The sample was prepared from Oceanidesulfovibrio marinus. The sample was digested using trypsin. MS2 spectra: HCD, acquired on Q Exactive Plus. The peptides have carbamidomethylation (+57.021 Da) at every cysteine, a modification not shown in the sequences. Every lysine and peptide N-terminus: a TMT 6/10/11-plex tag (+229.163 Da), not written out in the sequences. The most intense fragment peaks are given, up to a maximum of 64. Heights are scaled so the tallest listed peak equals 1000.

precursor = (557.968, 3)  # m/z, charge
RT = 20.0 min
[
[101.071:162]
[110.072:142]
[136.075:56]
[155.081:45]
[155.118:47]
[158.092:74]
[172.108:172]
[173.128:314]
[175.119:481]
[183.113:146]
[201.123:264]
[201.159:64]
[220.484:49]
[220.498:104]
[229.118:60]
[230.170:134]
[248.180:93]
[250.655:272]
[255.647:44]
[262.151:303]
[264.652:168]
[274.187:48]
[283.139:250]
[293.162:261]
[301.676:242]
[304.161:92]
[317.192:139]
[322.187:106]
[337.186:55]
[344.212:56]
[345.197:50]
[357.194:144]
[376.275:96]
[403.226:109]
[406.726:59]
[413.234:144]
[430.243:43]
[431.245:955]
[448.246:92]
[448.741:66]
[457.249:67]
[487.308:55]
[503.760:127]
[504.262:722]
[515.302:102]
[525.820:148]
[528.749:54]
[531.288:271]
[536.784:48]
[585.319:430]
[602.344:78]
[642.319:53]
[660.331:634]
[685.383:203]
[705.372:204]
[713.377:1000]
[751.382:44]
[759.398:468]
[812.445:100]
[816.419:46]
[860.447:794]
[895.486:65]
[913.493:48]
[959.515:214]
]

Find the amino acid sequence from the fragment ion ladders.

The precursor at m/z 557.968, charge 3+, has a neutral mass of 1670.882 Da.

With water plus a proton (19.018) as the starting point, the y ladder from the C-terminus reads:
y1 175.119: +156.101 = R
y2 304.161: +129.042 = E
y3 403.226: +99.065 = V
y4 531.288: +128.062 = Q
y5 660.331: +129.043 = E
y6 759.398: +99.067 = V
y7 860.447: +101.049 = T
y8 959.515: +99.068 = V
Between the last y ion and the whole peptide (MH+): 712.37 = residues not identified by this step

Reading from the N-terminal end, the b series starts at a proton (1.007):
b(n) 344.212: +343.205 = possibly N, or G + G, after taking off the terminal +229.16
b(n) 431.245: +87.033 = S
b(n) 585.319: +154.074 = a gap that may be G + P (this step gives no order)
b(n) 713.377: +128.058 = Q
b(n) 812.445: +99.068 = V
b(n) 913.493: +101.048 = T

Combined: {343.205}S{154.074}QVTVEQVER. These steps give only the mass of each gap.

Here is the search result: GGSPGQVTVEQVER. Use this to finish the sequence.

- (tmt)-GG: calculated 343.206, observed 343.205
- PG: calculated 154.074, observed 154.074
Its calculated mass is 1670.879 Da, and the precursor gives 1670.882.

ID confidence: 99%
Fragment ions: [(101.071, "imm. Q"), (155.081, "internal PG"), (158.092, "y1-NH3"), (173.128, "internal VT-CO"), (175.119, "y1"), (183.113, "internal VT-H2O"), (201.123, "internal VT"), (229.118, "internal VE"), (230.170, "tag ion"), (283.139, "internal PGQ"), (304.161, "y2"), (344.212, "b2"), (403.226, "y3"), (413.234, "b3-H2O"), (431.245, "b3"), (531.288, "y4"), (585.319, "b5"), (642.319, "y5-H2O"), (660.331, "y5"), (685.383, "a6"), (713.377, "b6"), (759.398, "y6"), (812.445, "b7"), (860.447, "y7"), (895.486, "b8-H2O"), (913.493, "b8"), (959.515, "y8")]